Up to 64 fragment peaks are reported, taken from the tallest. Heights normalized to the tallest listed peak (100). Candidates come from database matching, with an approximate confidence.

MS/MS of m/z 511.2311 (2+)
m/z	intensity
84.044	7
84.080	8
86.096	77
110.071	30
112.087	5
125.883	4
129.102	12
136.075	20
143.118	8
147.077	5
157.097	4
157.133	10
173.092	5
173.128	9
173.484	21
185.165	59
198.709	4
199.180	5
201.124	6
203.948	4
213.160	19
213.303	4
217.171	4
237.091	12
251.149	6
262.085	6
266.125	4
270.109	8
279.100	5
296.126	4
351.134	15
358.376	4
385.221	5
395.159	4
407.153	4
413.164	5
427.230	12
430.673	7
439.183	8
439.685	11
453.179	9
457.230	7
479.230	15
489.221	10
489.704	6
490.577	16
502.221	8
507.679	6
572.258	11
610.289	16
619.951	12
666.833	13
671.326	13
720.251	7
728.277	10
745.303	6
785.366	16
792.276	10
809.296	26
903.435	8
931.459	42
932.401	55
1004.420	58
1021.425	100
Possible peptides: {"VIEDDVNM[Oxidation]A": "99%"}
Error: +4.2 ppm
Matched intensity: 39%
Bond coverage: 6 of 8
Protein match: DNA replication licensing factor MCM2 (MCM2, P49736)
Position in protein: 786-794
Order taken from the database: V1-I2, E3-D4
Peak annotations: imm E-H2O (84.044), imm L/I (86.096), y2-CH4SO (173.092), a2 (185.165), b2 (213.160), y2 (237.091), y3 (351.134), b4 (457.230), prec-CH4SO(2+) (479.230), prec-H2O(2+) (502.221), b5 (572.258), b6 (671.326), y7-CH4SO (745.303), b7 (785.366), y7-NH3 (792.276), y7 (809.296), b8 (932.401)

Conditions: The sample originates from Homo sapiens. Experimental condition: run type: fraction series; strain: SK-N-MC expressing HLA-A*02:01; material: cells; health: Ewing sarcoma; treatment: untreated; extract: HLA class I peptides (bb7.2 immunoprecipitation); fraction: 3. These are peptides measured without any protease digest. MS/MS acquired on Orbitrap Fusion.